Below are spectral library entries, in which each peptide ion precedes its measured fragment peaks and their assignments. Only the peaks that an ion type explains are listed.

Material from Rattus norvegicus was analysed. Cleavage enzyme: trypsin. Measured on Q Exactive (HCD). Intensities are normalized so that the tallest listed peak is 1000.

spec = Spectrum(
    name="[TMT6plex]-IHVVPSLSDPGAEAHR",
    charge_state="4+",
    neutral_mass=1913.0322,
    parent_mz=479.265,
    peak_list=[(110.071, 173, "Imm-H"), (155.081, 106, "int PG"), (157.097, 136, "int PS-28"), (167.081, 202, "int PS-18"), (173.128, 126, "int SL-28"), (175.119, 273, "y1"), (185.092, 333, "int PS"), (201.123, 73, "int SL"), (230.170, 142, "cleaved tag"), (240.660, 334, "b2^2+"), (280.165, 106, "int PSL-18"), (290.194, 211, "b3^2+"), (298.176, 64, "int PSL"), (312.178, 98, "y2"), (315.260, 74, "a1"), (339.728, 129, "b4^2+"), (343.254, 401, "b1"), (369.187, 309, "y7^2+"), (383.215, 282, "y3"), (422.764, 70, "b6-18^2+"), (431.770, 66, "b6^2+"), (452.318, 143, "a2"), (500.234, 273, "int PSLSD"), (512.257, 268, "y4"), (551.385, 148, "a3"), (579.380, 714, "b3"), (583.294, 197, "y5"), (640.315, 530, "y6"), (678.449, 576, "b4"), (720.345, 79, "y7-17"), (737.368, 1000, "y7"), (939.426, 89, "y9"), (1139.543, 92, "y11")]
)
Match confidence: 99%

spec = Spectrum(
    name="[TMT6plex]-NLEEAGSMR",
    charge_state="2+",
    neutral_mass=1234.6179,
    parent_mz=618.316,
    peak_list=[(158.092, 83, "y1-17"), (175.119, 569, "y1"), (230.170, 1000, "cleaved tag"), (344.213, 186, "b1"), (521.249, 73, "y5"), (586.340, 82, "b3"), (609.317, 59, "p-18^2+"), (650.290, 53, "y6"), (715.382, 167, "b4"), (786.415, 57, "b5")]
)
Match confidence: 99%

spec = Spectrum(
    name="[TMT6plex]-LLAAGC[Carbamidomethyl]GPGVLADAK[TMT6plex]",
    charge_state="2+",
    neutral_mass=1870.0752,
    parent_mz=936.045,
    peak_list=[(230.170, 949, "cleaved tag"), (315.259, 268, "a1"), (343.254, 625, "b1"), (376.276, 301, "y1"), (428.344, 109, "a2"), (447.313, 1000, "y2"), (456.338, 528, "b2"), (499.380, 60, "a3"), (527.375, 563, "b3"), (562.340, 208, "y3"), (570.420, 47, "a4"), (598.412, 330, "b4"), (633.377, 244, "y4"), (655.434, 142, "b5"), (746.461, 259, "y5"), (787.469, 137, "a6"), (815.465, 178, "b6"), (845.531, 53, "y6"), (872.486, 188, "b7"), (927.040, 62, "p-18^2+"), (999.605, 199, "y8"), (1026.558, 114, "b9"), (1056.624, 197, "y9"), (1097.632, 68, "a10"), (1125.627, 164, "b10"), (1216.654, 88, "y10"), (1238.714, 109, "b11"), (1273.677, 212, "y11"), (1309.743, 46, "b12"), (1344.714, 174, "y12"), (1415.749, 154, "y13"), (1424.777, 200, "b13"), (1495.805, 44, "b14"), (1528.830, 111, "y14")]
)
Match confidence: 99%

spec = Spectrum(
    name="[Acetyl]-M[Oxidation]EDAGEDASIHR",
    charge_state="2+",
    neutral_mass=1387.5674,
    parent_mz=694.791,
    peak_list=[(102.055, 67, "Imm-E"), (110.072, 116, "Imm-H"), (162.058, 83, "a1"), (175.119, 344, "y1"), (190.053, 1000, "b1"), (227.066, 35, "int ED-18"), (245.077, 96, "int ED"), (255.098, 91, "b2-64"), (295.151, 70, "y2-17"), (298.103, 37, "int EDA-18"), (312.178, 103, "y2"), (316.114, 56, "int EDA"), (370.124, 81, "b3-64"), (425.260, 39, "y3"), (434.122, 76, "b3"), (512.294, 42, "y4"), (583.331, 426, "y5"), (698.357, 217, "y6"), (827.397, 74, "y7"), (884.421, 420, "y8"), (955.457, 287, "y9"), (1070.485, 113, "y10"), (1181.512, 38, "y11-18"), (1199.532, 133, "y11")]
)
Match confidence: 99%

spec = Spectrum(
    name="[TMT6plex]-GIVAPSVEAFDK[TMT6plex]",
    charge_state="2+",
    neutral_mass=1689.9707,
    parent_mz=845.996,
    peak_list=[(230.170, 820, "cleaved tag"), (259.196, 80, "a1"), (287.191, 519, "b1"), (372.280, 645, "a2"), (376.275, 919, "y1"), (400.274, 1000, "b2"), (413.201, 41, "int PSVE"), (471.348, 267, "a3"), (484.243, 95, "int PSVEA"), (491.303, 147, "y2"), (499.343, 974, "b3"), (542.386, 129, "a4"), (570.380, 847, "b4"), (638.371, 232, "y3"), (709.407, 249, "y4"), (754.463, 144, "b6"), (825.537, 37, "a7"), (838.446, 158, "y5"), (853.531, 48, "b7"), (982.578, 140, "b8"), (1024.551, 130, "y7"), (1053.611, 77, "b9"), (1103.594, 91, "y8-18"), (1121.601, 774, "y8"), (1192.642, 246, "y9"), (1291.706, 156, "y10"), (1315.709, 139, "b11")]
)
Match confidence: 99%